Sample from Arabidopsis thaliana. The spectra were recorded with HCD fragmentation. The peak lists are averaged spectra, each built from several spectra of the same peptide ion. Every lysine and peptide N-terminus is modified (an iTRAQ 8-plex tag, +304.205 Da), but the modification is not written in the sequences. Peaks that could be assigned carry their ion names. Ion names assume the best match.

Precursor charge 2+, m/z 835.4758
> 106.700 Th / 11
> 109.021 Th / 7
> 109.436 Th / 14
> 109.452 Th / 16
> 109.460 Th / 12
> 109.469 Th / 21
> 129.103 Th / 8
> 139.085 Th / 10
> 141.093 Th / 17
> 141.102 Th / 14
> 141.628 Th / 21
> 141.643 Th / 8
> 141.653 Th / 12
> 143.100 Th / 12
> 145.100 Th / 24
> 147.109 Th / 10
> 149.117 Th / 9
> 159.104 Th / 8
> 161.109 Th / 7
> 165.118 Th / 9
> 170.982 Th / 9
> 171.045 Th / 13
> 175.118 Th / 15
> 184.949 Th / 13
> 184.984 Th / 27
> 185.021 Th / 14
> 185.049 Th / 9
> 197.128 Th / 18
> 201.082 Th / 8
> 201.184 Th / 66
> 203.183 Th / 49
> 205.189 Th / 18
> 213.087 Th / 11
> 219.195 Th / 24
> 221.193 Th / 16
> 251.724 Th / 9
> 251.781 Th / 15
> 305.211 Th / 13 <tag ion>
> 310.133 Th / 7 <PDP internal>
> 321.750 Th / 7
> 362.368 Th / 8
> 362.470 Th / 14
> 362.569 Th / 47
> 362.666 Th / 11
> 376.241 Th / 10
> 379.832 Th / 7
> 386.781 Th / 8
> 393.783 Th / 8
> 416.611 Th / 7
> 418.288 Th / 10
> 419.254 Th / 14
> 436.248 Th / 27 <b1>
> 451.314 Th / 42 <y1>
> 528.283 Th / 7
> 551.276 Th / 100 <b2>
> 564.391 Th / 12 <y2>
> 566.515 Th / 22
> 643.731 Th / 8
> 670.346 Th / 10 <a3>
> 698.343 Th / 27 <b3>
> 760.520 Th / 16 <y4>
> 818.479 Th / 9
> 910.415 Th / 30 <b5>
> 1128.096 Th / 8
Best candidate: MDFPDPVIK, 99%
Theoretical neutral mass: 1668.9370 Da | Intensity explained: 26% | Species: Arabidopsis thaliana | Order not fixed by the main ion series: P4-D5, P6-V7